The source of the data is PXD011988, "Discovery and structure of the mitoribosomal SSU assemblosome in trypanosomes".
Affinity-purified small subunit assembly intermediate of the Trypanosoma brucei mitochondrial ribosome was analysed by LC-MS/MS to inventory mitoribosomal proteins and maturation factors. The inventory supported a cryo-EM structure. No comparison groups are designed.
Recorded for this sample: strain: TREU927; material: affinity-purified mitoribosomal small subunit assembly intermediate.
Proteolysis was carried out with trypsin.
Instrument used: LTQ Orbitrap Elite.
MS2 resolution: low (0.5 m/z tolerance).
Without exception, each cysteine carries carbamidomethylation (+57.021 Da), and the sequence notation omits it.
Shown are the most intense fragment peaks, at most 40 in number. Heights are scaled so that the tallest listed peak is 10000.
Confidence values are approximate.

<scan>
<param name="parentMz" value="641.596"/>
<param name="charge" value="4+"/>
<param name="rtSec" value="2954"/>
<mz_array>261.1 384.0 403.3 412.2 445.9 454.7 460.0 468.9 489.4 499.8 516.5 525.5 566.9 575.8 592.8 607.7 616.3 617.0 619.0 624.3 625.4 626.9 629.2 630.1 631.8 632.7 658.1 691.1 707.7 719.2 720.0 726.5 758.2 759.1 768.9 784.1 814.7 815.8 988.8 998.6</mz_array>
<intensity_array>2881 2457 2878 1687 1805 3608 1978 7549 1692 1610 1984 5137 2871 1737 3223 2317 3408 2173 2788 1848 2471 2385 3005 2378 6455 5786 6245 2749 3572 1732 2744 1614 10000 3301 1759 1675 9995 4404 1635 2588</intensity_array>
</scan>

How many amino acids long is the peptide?
Residues: 23.

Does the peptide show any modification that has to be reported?
No, nothing to report.

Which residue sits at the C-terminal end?
Lysine, K.

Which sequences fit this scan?
ENRDHNGIITVMGKPLSLVLDNK (almost certain, 99%)

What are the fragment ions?
261.1: y2+ | 384.0: b6++ | 412.2: b7++ | 468.9: b8++ | 489.4: y4+ | 499.8: y9++ or y14-H2O+++ | 525.5: b9++ | 575.8: b10++ | 592.8: y11++ or b16+++ | 624.3: a5+ | 625.4: b11++ | 658.1: y12++ | 691.1: b12++ | 707.7: y13++ | 719.2: b13++ | 758.2: y14++ | 814.7: y15++ | 988.8: b18++ | 998.6: y9+